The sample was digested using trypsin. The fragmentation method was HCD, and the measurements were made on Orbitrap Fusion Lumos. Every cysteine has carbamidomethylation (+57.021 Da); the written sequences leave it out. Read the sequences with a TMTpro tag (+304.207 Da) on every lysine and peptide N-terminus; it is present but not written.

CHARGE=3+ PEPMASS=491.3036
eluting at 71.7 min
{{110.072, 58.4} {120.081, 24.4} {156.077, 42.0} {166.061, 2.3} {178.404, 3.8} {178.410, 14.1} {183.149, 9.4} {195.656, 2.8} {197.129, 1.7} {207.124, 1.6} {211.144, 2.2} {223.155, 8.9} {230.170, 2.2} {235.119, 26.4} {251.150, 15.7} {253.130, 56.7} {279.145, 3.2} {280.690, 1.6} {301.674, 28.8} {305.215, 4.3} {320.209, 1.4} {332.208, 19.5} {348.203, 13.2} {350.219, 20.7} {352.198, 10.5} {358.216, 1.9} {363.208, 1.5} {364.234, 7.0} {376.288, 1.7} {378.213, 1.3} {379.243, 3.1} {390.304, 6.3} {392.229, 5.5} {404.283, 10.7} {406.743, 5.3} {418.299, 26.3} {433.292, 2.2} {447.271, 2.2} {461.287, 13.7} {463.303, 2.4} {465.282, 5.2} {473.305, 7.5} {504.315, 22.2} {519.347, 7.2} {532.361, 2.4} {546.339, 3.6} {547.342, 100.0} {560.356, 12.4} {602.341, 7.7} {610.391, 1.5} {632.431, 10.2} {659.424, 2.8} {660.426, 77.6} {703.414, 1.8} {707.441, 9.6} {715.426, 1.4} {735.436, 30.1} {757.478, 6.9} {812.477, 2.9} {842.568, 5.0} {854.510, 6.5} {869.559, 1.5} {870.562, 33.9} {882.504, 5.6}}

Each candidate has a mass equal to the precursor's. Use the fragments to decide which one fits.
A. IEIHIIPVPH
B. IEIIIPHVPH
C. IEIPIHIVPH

C - IEIPIHIVPH. Matched fragment ions of the b and y series: 9 for A, 9 for B and 17 for C.

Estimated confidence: 0.99
Annotation:
b2	547.342
b3	660.426
imm. H	110.072
y2	253.130
y1	156.077
b5	870.562
y5 2+	301.674
y2-H2O	235.119
b1	418.299
b6 2+	504.315
int. HIV	350.219
int. IH	251.150
int. IPIH	461.287
int. PIH	348.203
int. PIHIV	560.356
y3	352.198
a3	632.431
int. IP-CO	183.149
int. IH-CO	223.155
y5	602.341
a2	519.347
int. IHI	364.234
b4	757.478
a1	390.304
y7 2+	406.743
y4	465.282
a5	842.568
tag ion	305.215
y7	812.477
int. IHIV	463.303
y4-H2O	447.271
int. IP	211.144
y6 2+	358.216
int. VP	197.129
b8 2+	610.391
y6	715.426